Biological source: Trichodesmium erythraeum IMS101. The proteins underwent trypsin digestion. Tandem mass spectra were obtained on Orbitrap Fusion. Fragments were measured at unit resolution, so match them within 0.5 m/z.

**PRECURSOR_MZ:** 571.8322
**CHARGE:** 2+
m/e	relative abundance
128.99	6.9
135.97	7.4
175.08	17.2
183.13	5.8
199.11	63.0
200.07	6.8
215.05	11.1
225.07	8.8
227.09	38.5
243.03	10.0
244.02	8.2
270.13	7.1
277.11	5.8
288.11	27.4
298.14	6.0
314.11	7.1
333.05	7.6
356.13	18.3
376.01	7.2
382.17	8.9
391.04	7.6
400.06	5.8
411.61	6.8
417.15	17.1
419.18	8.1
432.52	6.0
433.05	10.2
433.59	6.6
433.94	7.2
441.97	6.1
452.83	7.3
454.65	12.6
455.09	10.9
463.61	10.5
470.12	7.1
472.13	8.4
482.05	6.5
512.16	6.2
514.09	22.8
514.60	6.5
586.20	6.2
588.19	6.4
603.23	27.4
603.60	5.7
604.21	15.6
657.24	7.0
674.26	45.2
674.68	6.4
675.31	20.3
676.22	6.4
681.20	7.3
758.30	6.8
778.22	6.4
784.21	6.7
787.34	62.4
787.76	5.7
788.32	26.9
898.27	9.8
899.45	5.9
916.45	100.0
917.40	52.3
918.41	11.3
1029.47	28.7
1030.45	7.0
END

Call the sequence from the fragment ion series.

The precursor ion (m/z 571.8322, charge 2+) has a neutral mass of 1141.650 Da.

y series, C-terminal end first, starting from the mass of water plus a proton (19.018):
y1 175.08: +156.06 = R
y2 288.11: +113.03 = L/I
y3 417.15: +129.04 = E
y4 603.23: +186.08 = W
y5 674.26: +71.03 = A
y6 787.34: +113.08 = L/I
y7 916.45: +129.11 = E
y8 1029.47: +113.02 = L/I
Gap between the last y ion and the whole peptide (MH+): 113.19 = L/I

b series, read from the N-terminus, beginning at a proton (1.007):
b2 227.09: +226.08 = a mass that would fit E + P, or L/I + L/I
b3 356.13: +129.04 = E

The sequence assigned to this spectrum is LLELAWELR, and its computed mass is 1141.650 Da. The ladders do not distinguish L from I.

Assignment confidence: 0.99
Fragment ions: y1 (175.08), a2 (199.11), b2 (227.09), y2-H2O (270.13), y2 (288.11), b3 (356.13), y3-NH3 (400.06), y3 (417.15), y4-NH3 (586.20), y4 (603.23), y5-NH3 (657.24), y5 (674.26), y6 (787.34), y7 (916.45), y7 isotope (917.40), y8 (1029.47), y8 isotope (1030.45)